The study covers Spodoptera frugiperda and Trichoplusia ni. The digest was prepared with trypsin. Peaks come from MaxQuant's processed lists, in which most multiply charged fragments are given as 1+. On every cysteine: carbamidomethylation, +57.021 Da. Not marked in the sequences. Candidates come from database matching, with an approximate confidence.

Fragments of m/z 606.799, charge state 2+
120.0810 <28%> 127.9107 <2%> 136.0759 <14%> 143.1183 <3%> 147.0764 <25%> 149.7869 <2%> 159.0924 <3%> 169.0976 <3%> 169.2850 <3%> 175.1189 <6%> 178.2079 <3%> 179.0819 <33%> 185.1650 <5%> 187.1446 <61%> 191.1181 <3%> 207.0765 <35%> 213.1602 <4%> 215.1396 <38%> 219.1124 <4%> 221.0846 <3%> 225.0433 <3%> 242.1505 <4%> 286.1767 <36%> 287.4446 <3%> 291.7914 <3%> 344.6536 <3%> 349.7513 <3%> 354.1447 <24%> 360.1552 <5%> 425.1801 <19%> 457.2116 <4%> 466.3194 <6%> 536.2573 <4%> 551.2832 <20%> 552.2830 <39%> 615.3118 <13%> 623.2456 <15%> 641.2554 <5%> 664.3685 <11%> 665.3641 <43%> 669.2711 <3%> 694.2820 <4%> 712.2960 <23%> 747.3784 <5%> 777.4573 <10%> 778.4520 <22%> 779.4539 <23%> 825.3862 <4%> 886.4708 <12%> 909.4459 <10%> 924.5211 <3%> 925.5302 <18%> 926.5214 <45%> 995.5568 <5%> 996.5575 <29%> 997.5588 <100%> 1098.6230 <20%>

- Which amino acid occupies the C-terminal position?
  That is glycine (G).

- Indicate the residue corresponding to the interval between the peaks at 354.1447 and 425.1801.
  Taking the difference yields 71.0354, in agreement with alanine (A), residue mass 71.0371.

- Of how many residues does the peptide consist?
  It has 12 residues.

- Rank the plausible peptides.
  [Carbamyl]-YFASEAIAGIAG [probable, 90%]

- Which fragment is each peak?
  207.0765 b1, 179.0819 a1, 120.0810 immonium F, 147.0764 y2, 354.1447 b2, 712.2960 b6, 425.1801 b3, 623.2456 b5-18, 136.0759 immonium Y, 641.2554 b5, 825.3862 b7, 694.2820 b6-18, 242.1505 y3-18

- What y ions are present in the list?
  y2.